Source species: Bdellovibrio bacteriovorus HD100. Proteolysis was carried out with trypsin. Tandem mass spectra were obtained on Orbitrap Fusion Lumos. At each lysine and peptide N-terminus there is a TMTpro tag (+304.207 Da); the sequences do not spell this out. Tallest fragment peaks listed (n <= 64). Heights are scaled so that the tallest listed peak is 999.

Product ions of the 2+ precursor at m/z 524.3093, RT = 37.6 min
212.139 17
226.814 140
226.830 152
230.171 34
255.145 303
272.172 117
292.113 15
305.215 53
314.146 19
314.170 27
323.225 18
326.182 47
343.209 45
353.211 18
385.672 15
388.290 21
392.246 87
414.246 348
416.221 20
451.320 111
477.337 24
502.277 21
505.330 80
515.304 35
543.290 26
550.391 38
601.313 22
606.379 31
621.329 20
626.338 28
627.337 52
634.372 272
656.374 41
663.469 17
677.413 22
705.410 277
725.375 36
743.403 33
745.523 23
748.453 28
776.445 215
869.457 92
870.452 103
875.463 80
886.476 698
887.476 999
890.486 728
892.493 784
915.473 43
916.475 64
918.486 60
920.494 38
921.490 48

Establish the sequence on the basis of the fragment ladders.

A precursor at m/z 524.3093 with charge 2+ means a neutral mass of 1046.604 Da.

y series (read from the C-terminus; start 19.018, water plus a proton):
y2 272.172: +253.154 = a gap, perhaps P + R
y3 343.209: +71.037 = A
y4 414.246: +71.037 = A
y5 543.290: +129.044 = E
y6 656.374: +113.084 = L/I
Interval from the last y ion to the full peptide (MH+): 391.24 = S with the terminal +304.21

b ladder from the N-terminus, baseline proton = 1.007:
b1 392.246: +391.239 = S with the terminal +304.21
b2 505.330: +113.084 = L/I
b3 634.372: +129.042 = E
b4 705.410: +71.038 = A
b5 776.445: +71.035 = A
From the final b ion to the whole peptide (MH+ minus water): 253.16 = a gap, perhaps P + R

Reading, N- to C-terminus: SLEAA{253.154} (unresolved stretches are given as masses). L stands for leucine or isoleucine, which have the same mass.

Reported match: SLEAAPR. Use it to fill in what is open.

PR weighs 253.154, for the gap of 253.154.
Total: 1046.604 Da calculated, 1046.604 Da from the precursor.

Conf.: high, 99%
Peak assignments: 255.15 y2-NH3 | 272.17 y2 | 305.22 intact tag | 314.17 int. LEA | 326.18 y3-NH3 | 343.21 y3 | 392.25 b1 | 414.25 y4 | 477.34 a2 | 505.33 b2 | 515.30 precursor-H2O²⁺ | 543.29 y5 | 606.38 a3 | 634.37 b3 | 656.37 y6 | 677.41 a4 | 705.41 b4 | 748.45 a5 | 776.45 b5